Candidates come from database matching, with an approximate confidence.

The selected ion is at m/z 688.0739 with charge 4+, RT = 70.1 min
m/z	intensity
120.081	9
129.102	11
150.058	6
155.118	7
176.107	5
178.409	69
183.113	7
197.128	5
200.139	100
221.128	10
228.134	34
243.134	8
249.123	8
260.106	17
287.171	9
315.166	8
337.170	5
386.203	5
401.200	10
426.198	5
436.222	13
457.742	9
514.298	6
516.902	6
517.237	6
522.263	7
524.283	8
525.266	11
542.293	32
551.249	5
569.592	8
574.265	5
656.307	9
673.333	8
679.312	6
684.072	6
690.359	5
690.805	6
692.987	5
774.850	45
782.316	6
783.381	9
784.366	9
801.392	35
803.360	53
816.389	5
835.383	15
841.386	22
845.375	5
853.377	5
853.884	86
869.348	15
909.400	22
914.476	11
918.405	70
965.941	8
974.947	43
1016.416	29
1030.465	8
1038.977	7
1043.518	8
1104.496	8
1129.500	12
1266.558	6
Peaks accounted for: y4+ 436.22 | y5+ +D 551.25 | y7+ +GA 679.31 | y8+ +C 782.32 | y9+ +S 869.35 | y10+ +F 1016.42 | y11+ +I 1129.50 | y12+ +H 1266.56 | y13++ +N 690.81 | y15++ +PA 774.85 | y15+++ 516.90 | y16++ +G 803.36 | y17++ +T 853.88 | y17+++ 569.59 | y18++ +E 918.41 | y19++ +I 974.95 | y20++ +Q 1038.98 | y20+++ 692.99 | y21++ +M 1104.50 | y25+++ 841.39 | b2+ +NI 228.13 | b4+ +GT 386.20 | b6+ +GV 542.29 | b7+ +M 673.33 | b8+ +Q 801.39 | b9+ +I 914.48 | b10+ +E 1043.52 | y1-H2O+ 129.10 | y17-NH3++ 845.38 | y18-H2O++ 909.40 | y19-H2O++ 965.94 | y20-NH3++ 1030.47 | b5-NH3+ 426.20 | b6-H2O+ 524.28 | b6-NH3+ 525.27 | b7-NH3+ 656.31 | b8-H2O+ 783.38 | b8-NH3+ 784.37 | a2+ 200.14 | a6+ 514.30 | int. IE 243.13 | int. MQ 260.11 | int. GTGV 315.17 | int. IETG 401.20 | imm F 120.08 | y15+++ isotope 517.24
Assignment: NIGTGVMQIETGPANHIFSCGADGTMK
Est. probability: 99%
Runners-up: none in contention
Calculated mass: 2748.2670 Da
Species: Homo sapiens

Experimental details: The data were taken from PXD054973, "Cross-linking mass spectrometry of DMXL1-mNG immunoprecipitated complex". Sample origin: Homo sapiens. Conditions of this sample: strain: U2OS; material: cells; genotype: DMXL1-mNeonGreen tagged; extract: anti-mNeonGreen immunoprecipitate, DSSO cross-linked peptides. Proteins were digested with trypsin. The peptide ions were fragmented by HCD; the mass spectrometer was Orbitrap Fusion Lumos.